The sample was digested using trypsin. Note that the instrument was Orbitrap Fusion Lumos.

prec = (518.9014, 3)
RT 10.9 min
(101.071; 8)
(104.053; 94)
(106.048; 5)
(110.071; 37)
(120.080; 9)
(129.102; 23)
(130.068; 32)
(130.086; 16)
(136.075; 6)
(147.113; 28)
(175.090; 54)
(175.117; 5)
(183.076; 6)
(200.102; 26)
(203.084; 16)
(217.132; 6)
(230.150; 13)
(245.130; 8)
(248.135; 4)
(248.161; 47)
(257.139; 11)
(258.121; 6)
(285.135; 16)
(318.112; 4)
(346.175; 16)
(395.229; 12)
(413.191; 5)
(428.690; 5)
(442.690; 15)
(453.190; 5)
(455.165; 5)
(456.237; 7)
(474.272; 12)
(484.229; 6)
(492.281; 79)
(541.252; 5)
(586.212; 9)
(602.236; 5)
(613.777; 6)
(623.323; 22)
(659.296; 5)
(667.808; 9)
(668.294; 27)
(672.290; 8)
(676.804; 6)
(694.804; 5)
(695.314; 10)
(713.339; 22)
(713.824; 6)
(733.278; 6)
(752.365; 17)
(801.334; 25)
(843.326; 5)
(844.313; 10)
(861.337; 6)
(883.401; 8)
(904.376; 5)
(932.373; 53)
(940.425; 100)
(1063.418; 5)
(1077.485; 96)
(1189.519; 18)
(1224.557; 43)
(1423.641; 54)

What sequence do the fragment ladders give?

Converting the precursor at m/z 518.9014 (3+) to neutral mass gives 1553.682 Da.

y series, read from the C-terminus, starting from water plus a proton (19.018):
y1 147.113: +128.095 = K
y2 248.161: +101.048 = T
y3 395.229: +147.068 = F
y4 492.281: +97.052 = P
y5 623.323: +131.042 = M
y6 752.365: +129.042 = E
y7 883.401: +131.036 = M
y8 940.425: +57.024 = G
y9 1077.485: +137.060 = H
y10 1224.557: +147.072 = F
y12 1423.641: +199.084 = a gap that could be A + Q
MH+ exceeds the last y ion by 131.05, corresponding to M

b ladder as read from the N-terminus, with a proton (1.007) as the base:
b2 203.084: +202.077 = a gap that could be A + M, or D + S, or T + T
b? 672.290: +469.206 = a gap (residues unknown)
b? 932.373: +260.083 = a gap that could be E + M
b? 1063.418: +131.045 = M

Across the two ladders, b 203.084 to the complement of y 1423.641: 71.03 = A
Across the two ladders, b 203.084 to the complement of y 1224.557: 128.06 = Q

Assigned peptide MAQFHGMEMPFTK, theoretical mass 1553.683 Da.

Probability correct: 99%
Peak identities:
- y1+, 147.113
- y2+, 248.161
- y3+, 395.229
- y4+, 492.281
- y5+, 623.323
- y6+, 752.365
- y7+, 883.401
- y8+, 940.425
- y9+, 1077.485
- y10+, 1224.557
- y11++, 676.804
- y12+, 1423.641
- b2+, 203.084
- b6+, 672.290
- b8+, 932.373
- b9+, 1063.418
- y1-H2O+, 129.102
- y1-NH3+, 130.086
- y2-H2O+, 230.150
- y4-H2O+, 474.272
- y11-H2O++, 667.808
- y11-NH3++, 668.294
- a2+, 175.090
- a8+, 904.376
- int AQ, 200.102
- int PF-CO, 217.132
- int PF, 245.130
- int FH-CO, 257.139
- int FH, 285.135
- int GME, 318.112
- int PFT, 346.175
- int QFH, 413.191
- int AQFH, 484.229
- immonium Q, 101.071
- immonium M, 104.053
- immonium H, 110.071
- immonium F, 120.080